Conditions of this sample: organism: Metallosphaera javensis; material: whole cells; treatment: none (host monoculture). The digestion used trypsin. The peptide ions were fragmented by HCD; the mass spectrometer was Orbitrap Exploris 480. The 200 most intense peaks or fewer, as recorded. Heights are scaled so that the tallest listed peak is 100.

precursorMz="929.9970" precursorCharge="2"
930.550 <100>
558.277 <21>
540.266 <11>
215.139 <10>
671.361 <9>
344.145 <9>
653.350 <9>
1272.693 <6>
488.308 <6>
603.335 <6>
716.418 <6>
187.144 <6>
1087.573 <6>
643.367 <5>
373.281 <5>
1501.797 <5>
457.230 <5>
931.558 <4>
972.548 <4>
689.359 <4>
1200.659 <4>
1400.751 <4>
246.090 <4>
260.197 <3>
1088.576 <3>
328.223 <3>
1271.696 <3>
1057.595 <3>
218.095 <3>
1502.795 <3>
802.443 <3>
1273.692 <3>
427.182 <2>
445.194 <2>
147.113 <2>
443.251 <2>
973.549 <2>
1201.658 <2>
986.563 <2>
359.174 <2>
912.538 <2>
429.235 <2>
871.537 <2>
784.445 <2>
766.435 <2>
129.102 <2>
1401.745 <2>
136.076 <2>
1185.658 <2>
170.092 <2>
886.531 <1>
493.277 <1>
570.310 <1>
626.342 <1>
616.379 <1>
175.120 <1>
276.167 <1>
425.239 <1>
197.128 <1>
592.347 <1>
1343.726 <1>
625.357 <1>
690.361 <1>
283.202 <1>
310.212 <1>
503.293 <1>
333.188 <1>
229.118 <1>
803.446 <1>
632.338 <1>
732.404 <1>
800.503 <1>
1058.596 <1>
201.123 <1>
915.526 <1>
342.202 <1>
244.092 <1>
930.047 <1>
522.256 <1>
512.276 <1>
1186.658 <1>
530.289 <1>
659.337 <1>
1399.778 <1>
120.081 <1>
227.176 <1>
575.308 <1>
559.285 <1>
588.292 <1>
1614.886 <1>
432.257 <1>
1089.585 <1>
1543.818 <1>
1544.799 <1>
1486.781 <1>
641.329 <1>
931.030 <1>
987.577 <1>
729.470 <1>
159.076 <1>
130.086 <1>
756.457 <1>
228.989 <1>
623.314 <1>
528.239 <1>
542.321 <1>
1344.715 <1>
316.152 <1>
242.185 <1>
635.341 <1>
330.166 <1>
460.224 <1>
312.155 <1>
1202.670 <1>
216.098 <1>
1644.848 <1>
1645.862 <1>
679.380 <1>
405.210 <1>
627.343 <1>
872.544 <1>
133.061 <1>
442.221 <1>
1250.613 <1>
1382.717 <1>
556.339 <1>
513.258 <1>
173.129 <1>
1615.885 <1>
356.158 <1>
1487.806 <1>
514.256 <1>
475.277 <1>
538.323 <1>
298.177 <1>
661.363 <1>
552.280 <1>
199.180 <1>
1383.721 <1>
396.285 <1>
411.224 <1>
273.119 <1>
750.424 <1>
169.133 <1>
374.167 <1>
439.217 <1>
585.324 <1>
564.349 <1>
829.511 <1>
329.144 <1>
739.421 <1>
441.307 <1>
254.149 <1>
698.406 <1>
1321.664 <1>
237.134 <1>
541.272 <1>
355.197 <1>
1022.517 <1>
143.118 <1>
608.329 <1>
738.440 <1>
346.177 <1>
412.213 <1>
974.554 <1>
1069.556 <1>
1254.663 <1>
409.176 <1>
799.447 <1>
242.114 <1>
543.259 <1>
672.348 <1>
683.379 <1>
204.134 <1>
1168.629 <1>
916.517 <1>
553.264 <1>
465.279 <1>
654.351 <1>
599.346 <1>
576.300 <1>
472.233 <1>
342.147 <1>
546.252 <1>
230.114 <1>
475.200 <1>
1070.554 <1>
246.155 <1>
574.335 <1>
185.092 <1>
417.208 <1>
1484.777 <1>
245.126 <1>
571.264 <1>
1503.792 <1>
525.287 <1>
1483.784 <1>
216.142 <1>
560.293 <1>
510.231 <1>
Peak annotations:
mz,ion
175.120,y1
276.167,y2
405.210,y3
575.308,y5
632.338,y6
689.359,y7
802.443,y8
915.526,y9
972.548,y10
1087.573,y11
1200.659,y12
1271.696,y13
1486.781,y15
1543.818,y16
1644.848,y17
215.139,b2
659.337,b7
1069.556,y11-H2O
1254.663,y13-NH3
1382.717,y14-NH3
197.128,b2-H2O
298.177,b3-H2O
355.197,b4-H2O
641.329,b7-H2O
187.144,a2
273.119,internal GSQ
374.167,internal TGSQ
216.142,b2+i
690.361,y7+i
803.446,y8+i
973.549,y10+i
974.554,y10+2i
1070.554,y11-H2O+i
1088.576,y11+i
1089.585,y11+2i
1201.658,y12+i
1202.670,y12+2i
1383.721,y14-NH3+i
1645.862,y17+i
Candidate sequences:
#1 ITTGSQALDGLLGGGIETR, confident, 99%
PTMs: none | Mass error: -0.1 ppm | Backbone bonds with an ion: 15 of 18 | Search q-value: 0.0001 | Neutral mass: 1857.979 Da | Order not shown by the fragments: I1-T2, S5-Q6, G15-I16